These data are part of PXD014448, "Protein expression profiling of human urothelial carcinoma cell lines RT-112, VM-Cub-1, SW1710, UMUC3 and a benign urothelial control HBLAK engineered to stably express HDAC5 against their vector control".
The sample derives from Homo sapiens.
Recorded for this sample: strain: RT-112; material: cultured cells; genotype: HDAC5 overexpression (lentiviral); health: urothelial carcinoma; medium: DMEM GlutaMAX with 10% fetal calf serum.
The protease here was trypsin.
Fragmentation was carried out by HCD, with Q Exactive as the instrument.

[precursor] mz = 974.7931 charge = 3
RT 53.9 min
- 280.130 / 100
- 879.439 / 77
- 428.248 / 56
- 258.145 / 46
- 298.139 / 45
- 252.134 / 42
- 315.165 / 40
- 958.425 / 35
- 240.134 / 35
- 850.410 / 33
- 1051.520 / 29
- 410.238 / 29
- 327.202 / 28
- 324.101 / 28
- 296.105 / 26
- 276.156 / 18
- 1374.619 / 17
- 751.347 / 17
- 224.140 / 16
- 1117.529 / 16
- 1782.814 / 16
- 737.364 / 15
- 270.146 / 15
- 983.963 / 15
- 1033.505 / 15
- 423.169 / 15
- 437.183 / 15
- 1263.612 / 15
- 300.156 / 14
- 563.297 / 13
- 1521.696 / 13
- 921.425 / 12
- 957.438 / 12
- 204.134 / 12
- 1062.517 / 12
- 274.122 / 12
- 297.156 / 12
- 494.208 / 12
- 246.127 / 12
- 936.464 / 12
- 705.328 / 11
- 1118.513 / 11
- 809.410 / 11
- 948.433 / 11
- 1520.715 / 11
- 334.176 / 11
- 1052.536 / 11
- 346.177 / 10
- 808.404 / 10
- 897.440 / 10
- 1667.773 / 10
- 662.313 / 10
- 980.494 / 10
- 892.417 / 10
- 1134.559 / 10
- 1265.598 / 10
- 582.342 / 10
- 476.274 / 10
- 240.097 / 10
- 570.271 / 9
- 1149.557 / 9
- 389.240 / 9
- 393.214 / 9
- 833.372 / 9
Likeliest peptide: [+57.0215]-EKLC[+57.0215]YVALDFEQEMAMVASSSSLEK
Chance of being right: 40%
Lower-ranked matches: anything else, probability 60%
Interpreted peaks:
m/z 258.145: y2-H2O
m/z 276.156: y2
m/z 297.156: b2-H2O
m/z 298.139: b2-NH3
m/z 300.156: ALD internal
m/z 315.165: b2
m/z 334.176: YVA internal
m/z 389.240: y3
m/z 410.238: b3-H2O
m/z 423.169: C[+57.0215]YV internal
m/z 428.248: b3
m/z 437.183: LC[+57.0215]Y internal
m/z 476.274: y4
m/z 494.208: C[+57.0215]YVA internal
m/z 563.297: y5
m/z 570.271: b4-H2O
m/z 737.364: y7
m/z 751.347: b5
m/z 808.404: y8
m/z 833.372: b6-NH3
m/z 850.410: b6
m/z 1149.557: b9